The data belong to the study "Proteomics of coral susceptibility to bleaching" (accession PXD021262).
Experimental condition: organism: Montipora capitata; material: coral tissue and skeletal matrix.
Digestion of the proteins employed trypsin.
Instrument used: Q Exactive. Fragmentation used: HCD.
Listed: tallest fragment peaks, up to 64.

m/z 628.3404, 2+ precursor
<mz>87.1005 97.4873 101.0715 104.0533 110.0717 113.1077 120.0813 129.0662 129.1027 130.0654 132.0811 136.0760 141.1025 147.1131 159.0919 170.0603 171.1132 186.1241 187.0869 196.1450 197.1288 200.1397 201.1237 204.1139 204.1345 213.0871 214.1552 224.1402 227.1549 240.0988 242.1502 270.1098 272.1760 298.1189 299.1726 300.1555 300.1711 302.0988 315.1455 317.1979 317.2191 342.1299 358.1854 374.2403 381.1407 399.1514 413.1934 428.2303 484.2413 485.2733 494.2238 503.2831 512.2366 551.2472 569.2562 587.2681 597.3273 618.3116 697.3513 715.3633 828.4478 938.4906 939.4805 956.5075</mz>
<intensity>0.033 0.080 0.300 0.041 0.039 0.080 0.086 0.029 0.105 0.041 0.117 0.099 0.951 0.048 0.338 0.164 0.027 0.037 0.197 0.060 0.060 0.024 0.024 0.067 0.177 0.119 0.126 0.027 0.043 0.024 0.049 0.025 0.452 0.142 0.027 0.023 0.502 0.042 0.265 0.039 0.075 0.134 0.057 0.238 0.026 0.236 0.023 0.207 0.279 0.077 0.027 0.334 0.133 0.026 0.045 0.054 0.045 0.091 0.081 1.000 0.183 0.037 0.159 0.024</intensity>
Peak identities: 147.1131 y1 +K, 204.1345 y2 +G, 317.2191 y3 +L, 374.2403 y4 +G, 503.2831 y5 +E, 618.3116 y6 +D, 715.3633 y7 +P, 358.1854 y7^2+, 828.4478 y8 +I, 956.5075 y9 +Q, 300.1711 b2 +IW, 428.2303 b3 +Q, 129.1027 y1-H2O, 186.1241 y2-H2O, 485.2733 y5-H2O, 697.3513 y7-H2O, 938.4906 y9-H2O, 939.4805 y9-NH3, 272.1760 a2, 171.1132 int(GL), 213.0871 int(PD), 214.1552 int(QI-CO), 242.1502 int(QI), 300.1555 int(EGL), 302.0988 int(DEG), 315.1455 int(WQ), 342.1299 int(PDE), 399.1514 int(PDEG), 512.2366 int(PDEGL), 569.2562 int(PDEGLG), 101.0715 immonium Q, 159.0919 immonium W
Top candidate: IWQIPDEGLGK
How sure: 0.99
Mods: none
Elemental formula: C58H90N14O17
Calculated mass: 1254.6608 Da
Intensity explained: 66%
Bond coverage: 9 of 10
Observed mass: 1254.666 Da
Order taken from the database: I1-W2